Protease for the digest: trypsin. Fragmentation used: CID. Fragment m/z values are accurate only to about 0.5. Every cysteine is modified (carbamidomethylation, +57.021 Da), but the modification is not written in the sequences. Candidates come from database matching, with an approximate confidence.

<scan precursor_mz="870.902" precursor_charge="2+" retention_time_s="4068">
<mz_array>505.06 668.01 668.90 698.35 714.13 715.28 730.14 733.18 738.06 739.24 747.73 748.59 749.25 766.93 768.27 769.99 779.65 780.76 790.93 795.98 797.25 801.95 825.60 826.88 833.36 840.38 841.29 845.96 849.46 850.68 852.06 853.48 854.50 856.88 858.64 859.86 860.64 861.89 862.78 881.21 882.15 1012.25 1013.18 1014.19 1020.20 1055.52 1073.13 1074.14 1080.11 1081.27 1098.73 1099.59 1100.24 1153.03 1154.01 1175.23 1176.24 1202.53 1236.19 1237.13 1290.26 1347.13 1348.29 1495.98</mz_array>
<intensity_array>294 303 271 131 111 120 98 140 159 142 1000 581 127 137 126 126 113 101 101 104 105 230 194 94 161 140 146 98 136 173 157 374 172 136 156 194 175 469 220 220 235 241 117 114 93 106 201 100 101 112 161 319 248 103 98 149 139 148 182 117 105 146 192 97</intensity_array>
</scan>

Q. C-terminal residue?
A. Lysine, written K.

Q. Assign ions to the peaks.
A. 505.06 = y4 | 668.01 = y5 | 747.73 = y12++ | 749.25 = y6-H2O | 797.25 = y13++ | 861.89 = precursor-H2O++ | 881.21 = y7 | 1012.25 = y8 | 1013.18 = y8 13C | 1073.13 = b9 | 1074.14 = b9 13C | 1175.23 = y9 | 1176.24 = y9 13C | 1236.19 = b10 | 1237.13 = b10 13C | 1290.26 = y10

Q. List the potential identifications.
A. FVFGDYMNVYTEQK
Confidence in the match: near certain
Could also be: none

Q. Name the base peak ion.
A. m/z 747.73 is due to y12++, that is, the last 12 residues (FGDYMNVYTEQK), charge 2+.

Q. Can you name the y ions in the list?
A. y4, y5, y7, y8, y9, y10, y12 and y13.

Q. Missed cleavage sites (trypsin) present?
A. None.

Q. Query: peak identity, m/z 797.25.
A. m/z: 797.25 | Ion: y13++ | Description: the last 13 residues (VFGDYMNVYTEQK), charge 2+